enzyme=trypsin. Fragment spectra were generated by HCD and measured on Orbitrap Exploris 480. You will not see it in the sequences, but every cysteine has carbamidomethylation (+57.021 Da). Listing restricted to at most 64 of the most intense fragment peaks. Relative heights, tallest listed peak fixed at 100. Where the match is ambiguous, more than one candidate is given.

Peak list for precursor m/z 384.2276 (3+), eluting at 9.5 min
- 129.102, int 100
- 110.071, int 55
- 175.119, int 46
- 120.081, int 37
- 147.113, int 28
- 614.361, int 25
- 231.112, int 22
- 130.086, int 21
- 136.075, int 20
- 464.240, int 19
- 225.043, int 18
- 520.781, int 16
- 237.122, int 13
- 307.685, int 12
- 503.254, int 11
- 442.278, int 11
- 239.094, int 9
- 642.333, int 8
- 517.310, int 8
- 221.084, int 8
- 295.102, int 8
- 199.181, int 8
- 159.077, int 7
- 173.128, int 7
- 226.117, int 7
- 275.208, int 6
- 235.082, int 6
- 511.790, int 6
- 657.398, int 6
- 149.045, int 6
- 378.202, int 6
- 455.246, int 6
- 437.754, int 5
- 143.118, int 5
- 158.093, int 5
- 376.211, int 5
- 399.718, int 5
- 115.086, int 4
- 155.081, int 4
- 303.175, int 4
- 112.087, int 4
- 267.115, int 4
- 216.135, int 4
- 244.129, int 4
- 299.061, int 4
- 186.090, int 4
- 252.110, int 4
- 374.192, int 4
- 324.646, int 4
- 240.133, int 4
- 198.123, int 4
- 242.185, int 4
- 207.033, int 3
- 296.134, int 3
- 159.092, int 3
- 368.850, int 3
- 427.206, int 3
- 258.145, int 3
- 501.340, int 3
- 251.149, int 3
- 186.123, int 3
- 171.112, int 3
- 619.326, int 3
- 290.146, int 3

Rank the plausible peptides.
- KLSAHPQTIR: high

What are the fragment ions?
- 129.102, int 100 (unassigned)
- 110.071, int 55 (imm(H))
- 175.119, int 46 (y1)
- 120.081, int 37 (unassigned)
- 147.113, int 28 (unassigned)
- 614.361, int 25 (y5)
- 231.112, int 22 (unassigned)
- 130.086, int 21 (unassigned)
- 136.075, int 20 (unassigned)
- 464.240, int 19 (unassigned)
- 225.043, int 18 (unassigned)
- 520.781, int 16 (unassigned)
- 237.122, int 13 (unassigned)
- 307.685, int 12 (y5^2+)
- 503.254, int 11 (unassigned)
- 442.278, int 11 (unassigned)
- 239.094, int 9 (unassigned)
- 642.333, int 8 (unassigned)
- 517.310, int 8 (y4)
- 221.084, int 8 (unassigned)
- 295.102, int 8 (unassigned)
- 199.181, int 8 (unassigned)
- 159.077, int 7 (unassigned)
- 173.128, int 7 (unassigned)
- 226.117, int 7 (unassigned)
- 275.208, int 6 (unassigned)
- 235.082, int 6 (unassigned)
- 511.790, int 6 (y9^2+)
- 657.398, int 6 (unassigned)
- 149.045, int 6 (unassigned)
- 378.202, int 6 (unassigned)
- 455.246, int 6 (y8^2+)
- 437.754, int 5 (unassigned)
- 143.118, int 5 (unassigned)
- 158.093, int 5 (y1-NH3)
- 376.211, int 5 (y6^2+)
- 399.718, int 5 (unassigned)
- 115.086, int 4 (unassigned)
- 155.081, int 4 (unassigned)
- 303.175, int 4 (unassigned)
- 112.087, int 4 (imm(R-NH3))
- 267.115, int 4 (unassigned)
- 216.135, int 4 (unassigned)
- 244.129, int 4 (unassigned)
- 299.061, int 4 (unassigned)
- 186.090, int 4 (unassigned)
- 252.110, int 4 (unassigned)
- 374.192, int 4 (unassigned)
- 324.646, int 4 (unassigned)
- 240.133, int 4 (unassigned)
- 198.123, int 4 (unassigned)
- 242.185, int 4 (b2)
- 207.033, int 3 (unassigned)
- 296.134, int 3 (int(SAH))
- 159.092, int 3 (unassigned)
- 368.850, int 3 (unassigned)
- 427.206, int 3 (unassigned)
- 258.145, int 3 (unassigned)
- 501.340, int 3 (unassigned)
- 251.149, int 3 (unassigned)
- 186.123, int 3 (y3-H2O^2+)
- 171.112, int 3 (unassigned)
- 619.326, int 3 (unassigned)
- 290.146, int 3 (unassigned)

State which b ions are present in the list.
b2.

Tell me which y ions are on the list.
y1, y4, y5, y6, y8 and y9.

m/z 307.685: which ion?
The m/z 307.685 peak is y5^2+, meaning the last 5 residues (PQTIR), charge 2+.

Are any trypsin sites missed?
Cleavage was missed after K1, for a total of 1.